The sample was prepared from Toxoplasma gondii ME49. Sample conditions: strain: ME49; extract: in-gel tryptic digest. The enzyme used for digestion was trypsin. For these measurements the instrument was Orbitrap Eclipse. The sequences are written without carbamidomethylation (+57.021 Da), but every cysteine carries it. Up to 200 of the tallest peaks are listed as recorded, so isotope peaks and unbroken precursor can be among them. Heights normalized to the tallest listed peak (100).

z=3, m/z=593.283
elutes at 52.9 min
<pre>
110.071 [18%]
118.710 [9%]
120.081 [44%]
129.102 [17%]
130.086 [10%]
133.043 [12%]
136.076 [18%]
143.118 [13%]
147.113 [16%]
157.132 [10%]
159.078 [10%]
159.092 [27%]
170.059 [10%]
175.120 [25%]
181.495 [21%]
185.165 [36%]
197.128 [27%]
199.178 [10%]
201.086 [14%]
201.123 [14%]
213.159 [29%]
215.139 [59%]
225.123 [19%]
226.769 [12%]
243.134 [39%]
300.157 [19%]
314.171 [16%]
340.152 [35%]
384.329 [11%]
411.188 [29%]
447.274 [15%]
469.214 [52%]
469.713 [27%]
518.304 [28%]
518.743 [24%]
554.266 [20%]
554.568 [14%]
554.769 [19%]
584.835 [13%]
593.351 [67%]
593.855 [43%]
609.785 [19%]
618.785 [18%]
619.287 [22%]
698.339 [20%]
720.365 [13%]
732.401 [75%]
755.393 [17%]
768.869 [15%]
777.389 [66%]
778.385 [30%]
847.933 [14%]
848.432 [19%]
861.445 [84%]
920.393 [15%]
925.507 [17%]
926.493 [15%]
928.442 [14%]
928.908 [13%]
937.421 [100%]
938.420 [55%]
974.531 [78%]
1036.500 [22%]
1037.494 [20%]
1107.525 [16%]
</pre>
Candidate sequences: {"ELDALEAVCGSDASGKR": "99%"}
Mods: only the fixed ones
Molecular formula: C71H120N22O29S
Calculated monoisotopic mass: 1776.8312 Da
Bonds covered: 10 of 16
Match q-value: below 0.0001
Organism: Toxoplasma gondii
Precursor neutral mass: 1776.827 Da
Order not fixed by the main ion series: E1-L2, D3-L5, S11-D12, S14-K16
Labelled peaks:
| m/z | ion |
|---|---|
| 133.043 | immonium C(cam) |
| 159.078 | internal AS |
| 175.120 | y1+ |
| 201.086 | internal EA |
| 215.139 | a2+ |
| 225.123 | b2-H2O+ |
| 243.134 | b2+ |
| 300.157 | internal LDA |
| 314.171 | internal ALE |
| 340.152 | b3-H2O+ |
| 411.188 | b4-H2O+ |
| 447.274 | y4+ |
| 469.214 | y9++ |
| 469.713 | y9++ isotope |
| 518.304 | y5+ |
| 518.743 | y10++ |
| 554.266 | y11++ |
| 554.769 | y11++ isotope |
| 609.785 | y12-H2O++ |
| 618.785 | y12++ |
| 619.287 | y12++ isotope |
| 720.365 | y7+ |
| 777.389 | y8+ |
| 778.385 | y8+ isotope |
| 920.393 | y9-NH3+ |
| 937.421 | y9+ |
| 938.420 | y9+ isotope |
| 1036.500 | y10+ |
| 1037.494 | y10+ isotope |
| 1107.525 | y11+ |